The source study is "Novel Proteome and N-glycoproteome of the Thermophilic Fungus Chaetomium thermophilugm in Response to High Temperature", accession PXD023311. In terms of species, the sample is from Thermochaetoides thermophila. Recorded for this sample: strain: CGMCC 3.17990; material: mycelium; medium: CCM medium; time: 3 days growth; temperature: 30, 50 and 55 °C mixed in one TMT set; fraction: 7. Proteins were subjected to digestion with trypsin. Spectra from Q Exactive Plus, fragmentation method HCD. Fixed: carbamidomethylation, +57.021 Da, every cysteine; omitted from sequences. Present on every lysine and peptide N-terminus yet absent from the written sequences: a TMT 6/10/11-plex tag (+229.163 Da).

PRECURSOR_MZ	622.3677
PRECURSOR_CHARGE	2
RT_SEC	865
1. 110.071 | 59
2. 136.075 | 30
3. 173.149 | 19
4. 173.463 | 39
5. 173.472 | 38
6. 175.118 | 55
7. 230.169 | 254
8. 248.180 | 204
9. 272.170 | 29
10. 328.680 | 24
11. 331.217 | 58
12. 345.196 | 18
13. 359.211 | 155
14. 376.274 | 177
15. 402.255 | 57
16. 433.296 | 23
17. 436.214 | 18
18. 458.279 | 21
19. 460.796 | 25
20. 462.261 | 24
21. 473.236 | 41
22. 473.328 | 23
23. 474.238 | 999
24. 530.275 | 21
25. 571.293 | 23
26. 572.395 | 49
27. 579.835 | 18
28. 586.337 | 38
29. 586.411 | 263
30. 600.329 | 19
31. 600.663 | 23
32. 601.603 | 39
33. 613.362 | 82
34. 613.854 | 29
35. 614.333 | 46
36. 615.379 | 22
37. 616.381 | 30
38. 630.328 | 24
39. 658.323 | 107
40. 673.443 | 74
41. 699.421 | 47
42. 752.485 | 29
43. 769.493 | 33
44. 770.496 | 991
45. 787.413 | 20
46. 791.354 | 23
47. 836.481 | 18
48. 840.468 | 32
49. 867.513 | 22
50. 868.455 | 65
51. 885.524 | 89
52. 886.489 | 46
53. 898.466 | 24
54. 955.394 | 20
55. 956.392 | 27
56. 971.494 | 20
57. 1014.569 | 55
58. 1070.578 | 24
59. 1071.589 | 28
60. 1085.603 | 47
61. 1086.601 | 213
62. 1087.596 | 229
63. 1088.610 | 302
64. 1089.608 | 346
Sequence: EDPSPLK 98%
PTMs: only the fixed ones
Chemical formula: C50[13C]8H96N10[15N]2O17
Precursor mass error: -1.4 ppm
Explained intensity: 57%
Bond coverage: 5 of 6
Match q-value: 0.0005
Source protein: Nudix hydrolase domain-containing protein (CTHT_0074180, G0SI19)
Residues: 263-269
Protein's organism: Chaetomium thermophilum
Precursor neutral mass: 1242.721 Da
Peaks accounted for:
474.24: b2
770.50: y5
586.41: y3
230.17: cleaved tag
376.27: y1
359.21: b1
658.32: b4
885.52: y6
613.36: precursor-H2O^2+
673.44: y4
868.46: b6
331.22: a1
840.47: a6
613.85: precursor-NH3^2+
752.49: y5-H2O
630.33: a4
571.29: b3
867.51: y6-H2O